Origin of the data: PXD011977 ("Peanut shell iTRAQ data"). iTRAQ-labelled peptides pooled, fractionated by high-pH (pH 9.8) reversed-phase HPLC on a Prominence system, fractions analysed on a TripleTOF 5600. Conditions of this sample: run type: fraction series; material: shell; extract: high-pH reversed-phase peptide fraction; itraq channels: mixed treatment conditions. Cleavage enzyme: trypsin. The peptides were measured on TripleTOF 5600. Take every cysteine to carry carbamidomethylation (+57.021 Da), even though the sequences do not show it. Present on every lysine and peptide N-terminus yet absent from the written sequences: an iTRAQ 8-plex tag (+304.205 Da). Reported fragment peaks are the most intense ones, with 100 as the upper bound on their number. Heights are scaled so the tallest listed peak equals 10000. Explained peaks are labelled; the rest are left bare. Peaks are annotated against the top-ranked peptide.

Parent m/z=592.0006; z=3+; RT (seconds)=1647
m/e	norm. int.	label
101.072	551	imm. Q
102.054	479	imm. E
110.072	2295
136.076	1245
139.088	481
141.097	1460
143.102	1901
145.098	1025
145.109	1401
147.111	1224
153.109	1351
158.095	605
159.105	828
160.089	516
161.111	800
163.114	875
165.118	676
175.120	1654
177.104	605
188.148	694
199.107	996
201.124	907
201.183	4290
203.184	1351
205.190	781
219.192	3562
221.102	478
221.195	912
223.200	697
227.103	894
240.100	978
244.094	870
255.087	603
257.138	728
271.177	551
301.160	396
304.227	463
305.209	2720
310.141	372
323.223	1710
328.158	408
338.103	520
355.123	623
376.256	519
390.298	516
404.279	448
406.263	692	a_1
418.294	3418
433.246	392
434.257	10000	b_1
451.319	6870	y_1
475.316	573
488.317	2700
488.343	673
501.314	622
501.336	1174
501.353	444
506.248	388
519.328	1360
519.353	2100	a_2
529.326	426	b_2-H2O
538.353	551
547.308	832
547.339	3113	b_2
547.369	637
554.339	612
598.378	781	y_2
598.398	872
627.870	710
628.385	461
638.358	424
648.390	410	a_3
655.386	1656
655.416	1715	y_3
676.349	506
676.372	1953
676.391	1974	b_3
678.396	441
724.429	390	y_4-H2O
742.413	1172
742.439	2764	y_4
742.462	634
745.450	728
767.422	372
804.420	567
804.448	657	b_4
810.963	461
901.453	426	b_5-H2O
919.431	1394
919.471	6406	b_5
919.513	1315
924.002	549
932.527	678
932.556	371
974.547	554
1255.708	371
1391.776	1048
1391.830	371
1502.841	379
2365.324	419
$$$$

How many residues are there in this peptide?
Its length is 10 residues.

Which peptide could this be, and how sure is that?
1. EIEQDLSGFK: 99%

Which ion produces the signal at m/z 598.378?
The identity of the m/z 598.378 peak is y_2: the last 2 residues (FK), charge 1+.

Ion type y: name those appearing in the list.
y1, y2, y3 and y4.